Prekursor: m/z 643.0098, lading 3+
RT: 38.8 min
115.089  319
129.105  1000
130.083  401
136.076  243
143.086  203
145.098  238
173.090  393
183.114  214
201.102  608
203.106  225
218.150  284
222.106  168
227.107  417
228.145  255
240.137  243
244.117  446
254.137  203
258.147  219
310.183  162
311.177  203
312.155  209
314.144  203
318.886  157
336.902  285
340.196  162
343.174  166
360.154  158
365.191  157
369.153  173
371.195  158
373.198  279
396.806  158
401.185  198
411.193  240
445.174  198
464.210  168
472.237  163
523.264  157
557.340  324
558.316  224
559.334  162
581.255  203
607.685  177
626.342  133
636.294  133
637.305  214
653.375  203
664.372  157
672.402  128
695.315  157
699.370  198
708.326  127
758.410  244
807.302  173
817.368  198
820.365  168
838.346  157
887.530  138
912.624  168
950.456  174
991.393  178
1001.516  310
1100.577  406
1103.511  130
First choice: AGVTAAEVKVNENSPELAK, probability 0.90
Molecular formula: C82H139N23O30
Monoisotopic mass: 1926.0058 Da
Mass error: +0.9 ppm
Share of listed intensity explained: 23%
Bonds covered: 7 of 18
Source protein: Superfamily II DNA and RNA helicases (Cgl1450, Q8NQI4)
Protein positions: 362-380
Neutral mass: 1926.008 Da
Assignments: {"218.150": "y2", "557.340": "y5", "758.410": "y7", "1001.516": "y9", "1100.577": "y10", "664.372": "y12++", "699.370": "b8", "129.105": "y1-H2O", "626.342": "y6-H2O", "371.195": "y7-NH3++", "311.177": "b4-H2O"}

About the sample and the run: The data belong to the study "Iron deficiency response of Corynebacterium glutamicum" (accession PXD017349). The sample was prepared from Corynebacterium glutamicum ATCC 13032. Conditions of this sample: strain: ATCC 13032; genotype: wild type; material: cells; medium: glucose minimal medium; time: late exponential phase; treatment: regular iron; dose: 36 µM iron. Digestion enzyme: trypsin. What were the spectra measured on? TripleTOF 6600.